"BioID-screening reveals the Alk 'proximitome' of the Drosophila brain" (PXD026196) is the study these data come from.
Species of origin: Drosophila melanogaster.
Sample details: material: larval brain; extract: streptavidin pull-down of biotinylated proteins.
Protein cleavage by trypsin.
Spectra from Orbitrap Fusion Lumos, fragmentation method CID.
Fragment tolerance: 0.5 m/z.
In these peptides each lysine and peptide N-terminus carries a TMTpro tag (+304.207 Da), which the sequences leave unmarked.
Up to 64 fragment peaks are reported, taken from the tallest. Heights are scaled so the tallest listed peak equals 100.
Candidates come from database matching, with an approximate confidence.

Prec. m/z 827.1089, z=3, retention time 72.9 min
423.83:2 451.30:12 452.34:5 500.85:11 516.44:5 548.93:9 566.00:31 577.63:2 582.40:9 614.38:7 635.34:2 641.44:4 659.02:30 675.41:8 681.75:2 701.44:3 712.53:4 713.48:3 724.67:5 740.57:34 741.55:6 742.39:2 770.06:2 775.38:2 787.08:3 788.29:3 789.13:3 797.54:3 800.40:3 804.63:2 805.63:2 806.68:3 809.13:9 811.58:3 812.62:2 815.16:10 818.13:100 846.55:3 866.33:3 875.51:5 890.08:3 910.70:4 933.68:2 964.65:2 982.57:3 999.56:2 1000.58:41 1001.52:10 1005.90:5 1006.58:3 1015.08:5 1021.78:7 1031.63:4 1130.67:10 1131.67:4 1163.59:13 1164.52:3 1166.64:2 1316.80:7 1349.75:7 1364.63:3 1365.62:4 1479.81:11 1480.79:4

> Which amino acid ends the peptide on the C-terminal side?
Lysine (K).

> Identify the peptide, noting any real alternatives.
TLQQAGQVWYPDSSYK - 99%

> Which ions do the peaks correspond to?
ion	m/z
y1	451.30
y6++	500.85
b8++	566.00
y7++	582.40
y2	614.38
b9++	659.02
y8++	675.41
y3	701.44
b10++	740.57
y11-NH3++	809.13
b5	846.55
a6	875.51
b13++	890.08
b14++	933.68
y6-H2O	982.57
y6	1000.58
y6 M+1	1001.52
b15++	1015.08
b7	1031.63
b8	1130.67
b8 M+1	1131.67
y7	1163.59
y7 M+1	1164.52
b9	1316.80
y8	1349.75
b10	1479.81
b10 M+1	1480.79

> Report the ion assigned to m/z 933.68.
The peak at m/z 933.68 is b14++: the first 14 residues (TLQQAGQVWYPDSS), charge 2+.

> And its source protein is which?
Acetyl-CoA carboxylase, isoform A (Acc, A1Z784), residues 2141 to 2156.